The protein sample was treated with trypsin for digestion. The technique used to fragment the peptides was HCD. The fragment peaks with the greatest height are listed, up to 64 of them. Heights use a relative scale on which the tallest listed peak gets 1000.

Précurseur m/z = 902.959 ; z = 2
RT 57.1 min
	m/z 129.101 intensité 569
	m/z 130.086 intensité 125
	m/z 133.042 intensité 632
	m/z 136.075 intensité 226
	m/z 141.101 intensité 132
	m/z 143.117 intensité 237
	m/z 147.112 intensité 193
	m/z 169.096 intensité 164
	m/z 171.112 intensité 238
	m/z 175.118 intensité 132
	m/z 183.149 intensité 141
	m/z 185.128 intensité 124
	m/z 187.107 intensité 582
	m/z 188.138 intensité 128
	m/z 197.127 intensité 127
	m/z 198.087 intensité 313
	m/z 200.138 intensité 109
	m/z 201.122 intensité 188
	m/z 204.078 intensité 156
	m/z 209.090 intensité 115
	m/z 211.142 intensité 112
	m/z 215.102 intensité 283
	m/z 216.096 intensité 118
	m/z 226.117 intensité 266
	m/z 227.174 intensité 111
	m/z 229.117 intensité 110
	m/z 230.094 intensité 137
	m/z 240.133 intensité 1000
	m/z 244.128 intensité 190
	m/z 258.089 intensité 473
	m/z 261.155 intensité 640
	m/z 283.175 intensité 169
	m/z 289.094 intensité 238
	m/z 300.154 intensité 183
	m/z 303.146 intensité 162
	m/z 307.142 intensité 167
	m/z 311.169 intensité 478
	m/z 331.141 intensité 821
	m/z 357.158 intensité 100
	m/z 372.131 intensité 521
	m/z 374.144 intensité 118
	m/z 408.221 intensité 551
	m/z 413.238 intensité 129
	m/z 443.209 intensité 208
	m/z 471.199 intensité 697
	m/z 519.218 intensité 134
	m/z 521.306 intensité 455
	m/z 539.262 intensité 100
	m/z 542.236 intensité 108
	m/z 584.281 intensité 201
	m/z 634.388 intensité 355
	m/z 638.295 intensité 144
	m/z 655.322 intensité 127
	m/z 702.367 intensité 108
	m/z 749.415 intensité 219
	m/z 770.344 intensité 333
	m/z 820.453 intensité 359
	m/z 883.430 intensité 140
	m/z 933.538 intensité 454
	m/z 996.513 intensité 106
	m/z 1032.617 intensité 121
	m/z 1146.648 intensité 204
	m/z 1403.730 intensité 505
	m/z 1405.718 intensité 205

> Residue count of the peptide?
The peptide has 16 residues.

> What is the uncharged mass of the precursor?
1803.903 Da, from (m/z − 1.00728) × 2.

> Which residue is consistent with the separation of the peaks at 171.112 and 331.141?
The distance between the peaks is 160.029, which fits the residue mass of cysteine (C) with carbamidomethylation, 160.031.

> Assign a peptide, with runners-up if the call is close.
IGC(cam)APC(cam)NVIADILFNK
Match confidence: 99%

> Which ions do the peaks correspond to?
129.10 is y1-H2O, 130.09 is y1-NH3, 133.04 is imm C(cam), 143.12 is a2, 147.11 is y1, 171.11 is b2, 244.13 is y2-NH3, 261.16 is y2, 289.09 is int GC(cam)A, 300.15 is int IAD, 303.15 is a3, 331.14 is b3, 372.13 is int PC(cam)N, 408.22 is y3, 413.24 is int IADI, 471.20 is int PC(cam)NV, 521.31 is y4, 584.28 is int PC(cam)NVI, 634.39 is y5, 655.32 is int PC(cam)NVIA, 702.37 is y12 2+, 749.42 is y6, 820.45 is y7, 933.54 is y8, 1146.65 is y10, 1403.73 is y12

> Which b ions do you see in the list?
b2 and b3.

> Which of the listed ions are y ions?
y1, y2, y3, y4, y5, y6, y7, y8, y10 and y12.